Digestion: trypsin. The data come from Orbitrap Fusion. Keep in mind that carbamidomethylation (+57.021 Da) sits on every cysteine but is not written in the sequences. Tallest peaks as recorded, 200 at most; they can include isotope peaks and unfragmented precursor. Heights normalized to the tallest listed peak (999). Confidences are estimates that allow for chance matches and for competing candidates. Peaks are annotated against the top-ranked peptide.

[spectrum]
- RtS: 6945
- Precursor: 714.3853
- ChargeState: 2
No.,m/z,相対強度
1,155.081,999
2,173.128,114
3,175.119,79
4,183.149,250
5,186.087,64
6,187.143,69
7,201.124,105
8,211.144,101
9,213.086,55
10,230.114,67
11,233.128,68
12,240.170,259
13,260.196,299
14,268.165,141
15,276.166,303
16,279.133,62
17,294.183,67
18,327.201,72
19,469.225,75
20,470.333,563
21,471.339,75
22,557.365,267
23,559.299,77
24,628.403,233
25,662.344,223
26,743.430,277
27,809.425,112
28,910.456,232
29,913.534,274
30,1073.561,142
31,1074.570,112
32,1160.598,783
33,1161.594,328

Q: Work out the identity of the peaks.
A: b2+ = 155.08; internal IS-CO = 173.13; internal PI-CO = 183.15; internal IS = 201.12; internal PI = 211.14; a3+ = 240.17; y2+ = 260.20; b3+ = 268.17; y4+ = 470.33; y4+ isotope = 471.34; y5+ = 557.37; y6+ = 628.40; y7+ = 743.43; y9+ = 913.53; y10+ = 1073.56; y10+ isotope = 1074.57; y11+ = 1160.60; y11+ isotope = 1161.59

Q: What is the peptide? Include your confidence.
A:
1) GPISCGIDASPILK: firm, 99%

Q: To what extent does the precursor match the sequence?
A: We calculate m/z 714.3818, so the error is +4.9 ppm.

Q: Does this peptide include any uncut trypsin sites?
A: Zero.